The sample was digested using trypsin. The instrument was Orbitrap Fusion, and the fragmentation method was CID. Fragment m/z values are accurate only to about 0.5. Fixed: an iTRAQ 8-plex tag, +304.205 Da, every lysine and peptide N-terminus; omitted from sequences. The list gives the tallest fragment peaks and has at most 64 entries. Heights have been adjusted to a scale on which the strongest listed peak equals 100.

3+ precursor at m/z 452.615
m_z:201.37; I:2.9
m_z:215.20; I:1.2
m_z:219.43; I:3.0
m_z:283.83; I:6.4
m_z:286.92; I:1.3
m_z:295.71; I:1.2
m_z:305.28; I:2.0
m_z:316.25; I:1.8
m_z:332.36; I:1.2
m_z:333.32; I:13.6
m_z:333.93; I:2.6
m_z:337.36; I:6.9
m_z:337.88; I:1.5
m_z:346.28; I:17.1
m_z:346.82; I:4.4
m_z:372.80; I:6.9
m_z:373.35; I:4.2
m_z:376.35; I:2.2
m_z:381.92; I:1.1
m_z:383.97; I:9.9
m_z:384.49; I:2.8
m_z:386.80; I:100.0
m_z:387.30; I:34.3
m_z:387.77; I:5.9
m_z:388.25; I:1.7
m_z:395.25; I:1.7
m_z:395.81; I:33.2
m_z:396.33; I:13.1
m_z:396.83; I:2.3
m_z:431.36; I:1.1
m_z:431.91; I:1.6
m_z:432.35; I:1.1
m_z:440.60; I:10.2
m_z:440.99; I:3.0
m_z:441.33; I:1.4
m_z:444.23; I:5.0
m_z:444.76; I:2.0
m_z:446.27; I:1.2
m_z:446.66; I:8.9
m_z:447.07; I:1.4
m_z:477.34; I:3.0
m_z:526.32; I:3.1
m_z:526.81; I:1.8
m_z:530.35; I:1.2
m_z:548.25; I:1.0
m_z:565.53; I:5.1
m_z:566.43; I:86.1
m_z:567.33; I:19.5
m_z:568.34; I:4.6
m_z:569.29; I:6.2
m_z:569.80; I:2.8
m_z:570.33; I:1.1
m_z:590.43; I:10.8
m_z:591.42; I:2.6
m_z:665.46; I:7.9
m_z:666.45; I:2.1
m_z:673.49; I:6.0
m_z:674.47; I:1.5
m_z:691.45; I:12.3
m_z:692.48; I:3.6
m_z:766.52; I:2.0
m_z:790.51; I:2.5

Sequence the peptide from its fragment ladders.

Precursor m/z 452.615 at 3+ works out to 1354.823 Da neutral mass.

y ions in order from the C-terminus, measured from water plus a proton (19.018):
y2 566.43: +547.41 = maybe D + K(+304.21); order not shown
y3 665.46: +99.03 = V
y4 766.52: +101.06 = T
Between the last y ion and the whole peptide (MH+): 589.31 = maybe E + R, or V + W, after taking off the terminal +304.21; order not shown

b-ion series, N-terminus onward, starting at 1.007 (a proton):
b1 376.35: +375.34 = A with the terminal +304.21
b2 477.34: +100.99 = T
b3 590.43: +113.09 = L/I
b4 691.45: +101.02 = T
b5 790.51: +99.06 = V
Taking water and the last b ion from MH+ leaves 547.31 = maybe D + K(+304.21); order not shown

What the steps support is ATLTV<547.41>; they leave the rest open. Each L may be isoleucine.

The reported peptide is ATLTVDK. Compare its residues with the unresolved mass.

DK[iTRAQ8plex] accounts for the 547.41 gap (calc. 547.327).
Total: 1354.828 Da calculated, 1354.823 Da from the precursor.

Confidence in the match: 95%
Explained peaks: 566.43 = y2; 665.46 = y3; 333.32 = y3++; 766.52 = y4; 383.97 = y4++; 440.60 = y5++; 376.35 = b1; 477.34 = b2; 590.43 = b3; 691.45 = b4; 346.28 = b4++; 790.51 = b5; 395.81 = b5++; 673.49 = b4-H2O; 386.80 = b5-H2O++; 446.66 = precursor-H2O+++; 567.33 = y2 13C; 591.42 = b3 13C; 666.45 = y3 13C; 674.47 = b4-H2O 13C; 692.48 = b4 13C